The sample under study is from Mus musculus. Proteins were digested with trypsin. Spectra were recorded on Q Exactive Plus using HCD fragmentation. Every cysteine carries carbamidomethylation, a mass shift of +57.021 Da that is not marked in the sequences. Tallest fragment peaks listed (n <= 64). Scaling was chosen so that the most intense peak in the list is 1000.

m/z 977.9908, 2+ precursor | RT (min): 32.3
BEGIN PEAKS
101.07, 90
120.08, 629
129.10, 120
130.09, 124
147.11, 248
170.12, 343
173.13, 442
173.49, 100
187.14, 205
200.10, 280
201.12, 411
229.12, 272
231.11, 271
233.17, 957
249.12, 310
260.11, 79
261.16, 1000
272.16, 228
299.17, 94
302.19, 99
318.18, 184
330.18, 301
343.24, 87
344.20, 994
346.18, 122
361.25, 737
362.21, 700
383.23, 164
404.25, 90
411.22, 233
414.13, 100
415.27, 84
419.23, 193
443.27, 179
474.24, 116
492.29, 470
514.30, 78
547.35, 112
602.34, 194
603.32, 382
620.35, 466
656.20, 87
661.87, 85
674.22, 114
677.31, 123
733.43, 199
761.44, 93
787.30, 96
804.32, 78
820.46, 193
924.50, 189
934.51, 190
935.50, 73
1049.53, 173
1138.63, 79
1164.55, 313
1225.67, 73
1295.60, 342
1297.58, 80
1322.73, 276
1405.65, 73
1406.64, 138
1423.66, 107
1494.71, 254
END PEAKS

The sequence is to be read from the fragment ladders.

From precursor m/z 977.9908 and charge 2+, the neutral mass comes to 1953.967 Da.

The y ladder begins at 19.018 (water plus a proton) and is read from the C-terminus:
y1 147.11: +128.09 = K
y 361.25: +214.14 = a gap consistent with L/I + T
y 492.29: +131.04 = M
y 620.35: +128.06 = Q
y 733.43: +113.08 = L/I
y 820.46: +87.03 = S
y 934.51: +114.05 = N
y 1049.53: +115.02 = D
y 1164.55: +115.02 = D
y 1295.60: +131.05 = M
y 1423.66: +128.06 = Q
y 1494.71: +71.05 = A
From: last y ion; to: whole peptide (MH+); difference: 460.26 = a gap that this step does not resolve

We read the b series from the N-terminus, starting from a proton (1.007):
b2 261.16: +260.15 = a gap consistent with F + L/I
b3 362.21: +101.05 = T

The complement of y 1494.71 lies 99.06 from b 362.21: V

Together the steps give [gap 260.15]TVAQMDDNSLQM[gap 214.14]K, with each open stretch written as its mass. Any L could be I.

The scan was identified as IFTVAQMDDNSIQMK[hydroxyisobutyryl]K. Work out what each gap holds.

IF accounts for the 260.15 gap (calc. 260.152).
K[hydroxyisobutyryl] accounts for the 214.14 gap (calc. 214.132).
Whole peptide: calculated 1953.954 Da, measured 1953.967.

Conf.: good, 90%
Fragment assignments:
261.16  b2
344.20  b3-H2O
233.17  a2
361.25  y2
362.21  b3
120.08  F immonium
492.29  y3
620.35  y4
173.13  internal TV-CO
201.12  internal TV
603.32  y4-NH3
1295.60  y10
1164.55  y9
249.12  internal FT
200.10  internal AQ
231.11  internal FT-H2O
1494.71  y12
147.11  y1
272.16  internal TVA
733.43  y5
602.34  y4-H2O
820.46  y6
419.23  internal FTVA
934.51  y7
318.18  internal MK[hydroxyisobutyryl]-CO
443.27  b4-H2O
1049.53  y8
1406.64  y11-NH3
130.09  y1-NH3
346.18  internal MK[hydroxyisobutyryl]
129.10  y1-H2O
474.24  internal QMK[hydroxyisobutyryl]
1423.66  y11
299.17  internal VAQ
101.07  Q immonium
343.24  y2-H2O
260.11  internal QM
514.30  b5-H2O
1405.65  y11-H2O